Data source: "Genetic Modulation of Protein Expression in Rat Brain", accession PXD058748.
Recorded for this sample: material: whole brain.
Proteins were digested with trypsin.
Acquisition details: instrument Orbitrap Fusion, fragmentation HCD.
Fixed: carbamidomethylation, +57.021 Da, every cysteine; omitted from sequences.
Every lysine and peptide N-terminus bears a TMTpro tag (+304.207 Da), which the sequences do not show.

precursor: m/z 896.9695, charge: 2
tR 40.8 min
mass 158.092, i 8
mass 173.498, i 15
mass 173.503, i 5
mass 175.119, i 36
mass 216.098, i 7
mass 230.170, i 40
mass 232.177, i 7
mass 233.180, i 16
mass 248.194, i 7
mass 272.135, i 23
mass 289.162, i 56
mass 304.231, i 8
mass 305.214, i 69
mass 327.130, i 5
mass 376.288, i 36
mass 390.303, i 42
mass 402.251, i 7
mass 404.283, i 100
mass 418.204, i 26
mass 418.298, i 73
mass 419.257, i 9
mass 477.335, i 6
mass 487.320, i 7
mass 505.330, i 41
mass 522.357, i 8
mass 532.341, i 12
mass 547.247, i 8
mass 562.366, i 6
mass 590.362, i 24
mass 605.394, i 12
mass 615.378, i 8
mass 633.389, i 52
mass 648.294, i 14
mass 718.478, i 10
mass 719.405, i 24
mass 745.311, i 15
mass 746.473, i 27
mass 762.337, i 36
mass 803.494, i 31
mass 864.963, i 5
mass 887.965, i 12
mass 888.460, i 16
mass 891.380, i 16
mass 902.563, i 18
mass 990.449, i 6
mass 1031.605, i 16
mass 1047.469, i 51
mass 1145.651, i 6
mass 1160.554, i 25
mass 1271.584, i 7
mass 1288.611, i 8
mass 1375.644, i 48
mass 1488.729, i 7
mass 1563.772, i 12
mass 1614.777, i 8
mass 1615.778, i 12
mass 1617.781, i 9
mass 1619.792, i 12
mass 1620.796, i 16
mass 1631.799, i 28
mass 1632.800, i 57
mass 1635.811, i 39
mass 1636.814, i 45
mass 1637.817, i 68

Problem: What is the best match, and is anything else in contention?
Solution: LSQIGVENTEENR
Chance of being right: 99%
Runners-up: nothing close

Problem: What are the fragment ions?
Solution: y1-NH3 at 158.092, y1 at 175.119, int SQ at 216.098, y2-NH3 at 272.135, y2 at 289.162, tag ion at 305.214, a1 at 390.303, y3 at 418.204, b1 at 418.298, a2 at 477.335, b2-H2O at 487.320, b2 at 505.330, y4 at 547.247, a3 at 605.394, b3-H2O at 615.378, b3 at 633.389, y5 at 648.294, a4 at 718.478, y6-NH3 at 745.311, b4 at 746.473, y6 at 762.337, b5 at 803.494, prec-H2O^2 at 887.965, prec-NH3^2 at 888.460, y7 at 891.380, b6 at 902.563, y8 at 990.449, b7 at 1031.605, y9 at 1047.469, b8 at 1145.651, y10 at 1160.554, y11-NH3 at 1271.584, y11 at 1288.611, y12 at 1375.644

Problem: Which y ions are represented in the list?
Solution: y1, y2, y3, y4, y5, y6, y7, y8, y9, y10, y11 and y12.

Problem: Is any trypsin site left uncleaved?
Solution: Count: 0.